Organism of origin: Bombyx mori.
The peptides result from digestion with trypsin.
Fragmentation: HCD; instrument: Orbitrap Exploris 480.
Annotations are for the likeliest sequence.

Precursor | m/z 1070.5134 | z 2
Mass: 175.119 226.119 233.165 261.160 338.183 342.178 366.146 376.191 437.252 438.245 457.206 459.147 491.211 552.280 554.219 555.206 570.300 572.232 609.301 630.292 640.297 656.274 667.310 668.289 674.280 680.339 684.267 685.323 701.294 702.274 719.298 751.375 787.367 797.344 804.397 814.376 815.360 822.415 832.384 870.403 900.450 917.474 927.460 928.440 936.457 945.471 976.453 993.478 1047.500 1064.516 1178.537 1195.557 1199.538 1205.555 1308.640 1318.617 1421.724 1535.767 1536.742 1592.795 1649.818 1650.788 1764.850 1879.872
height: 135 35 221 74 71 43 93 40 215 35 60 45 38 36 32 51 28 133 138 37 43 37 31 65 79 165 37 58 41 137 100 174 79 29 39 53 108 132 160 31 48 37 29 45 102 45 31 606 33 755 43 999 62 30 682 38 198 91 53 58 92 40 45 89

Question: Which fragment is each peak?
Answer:
m/z 175.119: y1 +R
m/z 338.183: y2 +Y
m/z 437.252: y3 +V
m/z 552.280: y4 +D
m/z 609.301: y5 +G
m/z 680.339: y6 +A
m/z 751.375: y7 +A
m/z 822.415: y8 +A
m/z 936.457: y9 +N
m/z 993.478: y10 +G
m/z 1064.516: y11 +A
m/z 1195.557: y12 +M
m/z 1308.640: y13 +L
m/z 1421.724: y14 +L
m/z 1535.767: y15 +N
m/z 1592.795: y16 +G
m/z 1649.818: y17 +G
m/z 1764.850: y18 +D
m/z 1879.872: y19 +D
m/z 261.160: b2 +FI
m/z 376.191: b3 +D
m/z 491.211: b4 +D
m/z 719.298: b7 +GGN
m/z 832.384: b8 +L
m/z 945.471: b9 +L
m/z 1318.617: b13
m/z 804.397: y8-H2O
m/z 976.453: y10-NH3
m/z 1178.537: y12-NH3
m/z 701.294: b7-H2O
m/z 702.274: b7-NH3
m/z 814.376: b8-H2O
m/z 815.360: b8-NH3
m/z 927.460: b9-H2O
m/z 928.440: b9-NH3
m/z 233.165: a2
m/z 917.474: a9
m/z 342.178: internal GGNL

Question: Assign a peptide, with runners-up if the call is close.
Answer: FIDDGGNLLMAGNAAAGDVYR, 99%

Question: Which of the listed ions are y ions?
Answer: y1, y2, y3, y4, y5, y6, y7, y8, y9, y10, y11, y12, y13, y14, y15, y16, y17, y18 and y19.

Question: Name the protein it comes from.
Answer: Dolichyl-diphosphooligosaccharide--protein glycosyltransferase 48 kDa subunit (778504, A0FDQ5), residues 95 to 115.

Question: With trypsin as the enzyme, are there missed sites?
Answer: Zero missed sites.

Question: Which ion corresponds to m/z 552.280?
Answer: Identity of m/z 552.280: y4 - the last 4 residues (DVYR), charge 1+.